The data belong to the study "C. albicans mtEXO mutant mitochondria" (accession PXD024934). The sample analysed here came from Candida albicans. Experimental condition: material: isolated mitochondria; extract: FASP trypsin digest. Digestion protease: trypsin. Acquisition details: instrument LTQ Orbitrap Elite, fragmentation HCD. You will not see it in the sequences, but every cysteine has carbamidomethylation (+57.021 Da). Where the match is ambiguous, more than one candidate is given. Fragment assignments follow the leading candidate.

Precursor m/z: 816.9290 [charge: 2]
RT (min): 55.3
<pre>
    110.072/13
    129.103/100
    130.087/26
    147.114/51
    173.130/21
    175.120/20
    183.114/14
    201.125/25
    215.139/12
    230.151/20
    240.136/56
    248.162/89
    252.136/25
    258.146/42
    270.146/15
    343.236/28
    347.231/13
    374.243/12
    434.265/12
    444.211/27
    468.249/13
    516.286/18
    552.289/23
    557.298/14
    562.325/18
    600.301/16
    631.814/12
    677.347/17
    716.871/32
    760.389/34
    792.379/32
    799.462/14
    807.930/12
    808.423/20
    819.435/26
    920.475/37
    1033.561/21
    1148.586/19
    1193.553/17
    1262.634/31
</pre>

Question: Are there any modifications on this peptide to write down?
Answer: Nope.

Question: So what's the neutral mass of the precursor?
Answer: Applying (m/z − 1.00728) × 2 yields 1631.843 Da.

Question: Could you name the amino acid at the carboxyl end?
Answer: Lysine (K).

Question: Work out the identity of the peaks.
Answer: 147.114 y1, 248.162 y2, 347.231 y3, 434.265 y4, 562.325 y5, 677.347 y6, 792.379 y7, 920.475 y8, 1033.561 y9, 1148.586 y10, 1262.634 y11, 631.814 y11(2+), 716.871 y13(2+), 760.389 y14(2+), 201.125 b2, 258.146 b3, 600.301 b6, 129.103 y1-H2O, 130.087 y1-NH3, 183.114 b2-H2O, 240.136 b3-H2O, 468.249 b5-NH3, 173.130 a2, 230.151 a3, 807.930 precursor-H2O(2+), 808.423 precursor-NH3(2+)

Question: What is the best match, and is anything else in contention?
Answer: {"LSGLNDLKDDQSVTK": 0.99}

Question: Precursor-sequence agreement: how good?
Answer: Referenced to the computed m/z of 816.9256, the error is +4.2 ppm.

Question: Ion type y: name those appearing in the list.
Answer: y1, y2, y3, y4, y5, y6, y7, y8, y9, y10, y11, y13 and y14.